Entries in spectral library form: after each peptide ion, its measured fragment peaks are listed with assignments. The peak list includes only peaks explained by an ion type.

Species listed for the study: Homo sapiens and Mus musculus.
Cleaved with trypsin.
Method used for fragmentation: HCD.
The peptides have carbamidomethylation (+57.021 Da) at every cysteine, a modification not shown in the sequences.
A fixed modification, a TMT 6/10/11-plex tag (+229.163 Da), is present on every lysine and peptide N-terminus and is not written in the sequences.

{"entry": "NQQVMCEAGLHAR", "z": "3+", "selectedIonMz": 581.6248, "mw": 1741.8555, "masses": [110.071, 133.042, 158.091, 175.118, 192.110, 209.103, 230.170, 257.123, 262.086, 290.081, 308.171, 344.213, 366.188, 383.215, 444.278, 455.248, 472.272, 536.301, 553.320, 572.335, 600.332, 624.361, 671.405, 699.400, 753.405, 830.445, 896.406, 913.433, 1044.473, 1045.478], "heights": [18, 14, 4, 30, 4, 5, 25, 5, 6, 9, 8, 27, 10, 17, 5, 5, 39, 5, 26, 13, 100, 39, 11, 59, 21, 15, 7, 37, 24, 27], "assignment": ["H immonium", "C(cam) immonium", "y1-NH3", "y1", "y3++", "HA internal", "tag ion", "QQ internal", "CE-CO internal", "CE internal", "GLH internal", "b1", "y3-NH3", "y3", "a2", "b2-NH3", "b2", "y5-NH3", "y5", "a3", "b3", "y6", "a4", "b4", "y7", "b5", "y8-NH3", "y8", "y9", "y9 13C"]}
Estimated probability: 99%

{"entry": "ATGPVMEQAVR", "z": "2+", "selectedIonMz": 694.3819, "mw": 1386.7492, "masses": [112.087, 143.118, 158.092, 171.114, 175.119, 200.103, 230.170, 240.098, 254.151, 257.161, 258.108, 261.090, 273.212, 274.186, 299.169, 301.207, 328.200, 374.261, 389.148, 402.255, 431.282, 441.266, 455.271, 456.258, 459.276, 460.187, 465.250, 473.282, 556.328, 602.326, 627.403, 655.397, 685.375, 733.362, 758.446, 786.437, 832.433, 887.487, 915.479, 929.485, 969.488, 986.506, 1043.535, 1086.581, 1087.554, 1114.571], "heights": [3, 3, 9, 3, 60, 3, 100, 6, 4, 12, 5, 9, 40, 5, 3, 49, 10, 8, 8, 25, 3, 3, 4, 6, 26, 4, 3, 37, 5, 5, 17, 70, 12, 8, 5, 34, 3, 7, 34, 16, 2, 34, 22, 3, 43, 16], "assignment": ["R-NH3 immonium", "AV-CO internal", "y1-NH3", "AV internal", "y1", "QA internal", "tag ion", "EQ-H2O internal", "GPV internal", "y2-NH3", "EQ internal", "ME internal", "a1", "y2", "QAV internal", "b1", "y3-NH3", "a2", "MEQ internal", "b2", "a3", "b3-H2O", "y4-H2O", "y4-NH3", "b3", "MEQA internal", "y8++", "y4", "b4", "y5", "a5", "b5", "precursor-H2O++", "y6", "a6", "b6", "y7", "a7", "b7", "y8", "y9-NH3", "y9", "b8", "a9", "y10", "b9"]}
Estimated probability: 99%

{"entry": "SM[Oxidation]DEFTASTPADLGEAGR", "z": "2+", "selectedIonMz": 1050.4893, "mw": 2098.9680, "masses": [112.086, 158.091, 175.118, 215.112, 230.169, 232.139, 284.123, 286.150, 289.207, 303.177, 317.201, 400.238, 432.219, 472.214, 489.240, 515.265, 579.265, 583.273, 602.325, 644.307, 717.351, 791.376, 868.413, 885.441, 892.425, 986.491, 1018.490, 1073.517, 1144.555, 1151.535, 1245.604, 1434.658, 1503.711, 1521.717, 1636.733], "heights": [2, 5, 13, 4, 57, 4, 10, 5, 20, 22, 19, 6, 3, 4, 7, 35, 10, 6, 100, 16, 4, 14, 4, 24, 11, 9, 90, 14, 20, 8, 11, 9, 5, 14, 4], "assignment": ["R-NH3 immonium", "y1-NH3", "y1", "y2-NH3", "tag ion", "y2", "PAD internal", "y3-NH3", "a1", "y3", "b1", "b2-CH4SO", "y4", "y5-NH3", "y5", "b3-CH4SO", "b3", "PADLGE internal", "y6", "b4-CH4SO", "y7", "b5-CH4SO", "y9-NH3", "y9", "b6-CH4SO", "y10", "precursor-CH4SO++", "y11", "y12", "b9-CH4SO", "y13", "b12-CH4SO", "y15-H2O", "y15", "y16"]}
Estimated probability: 99%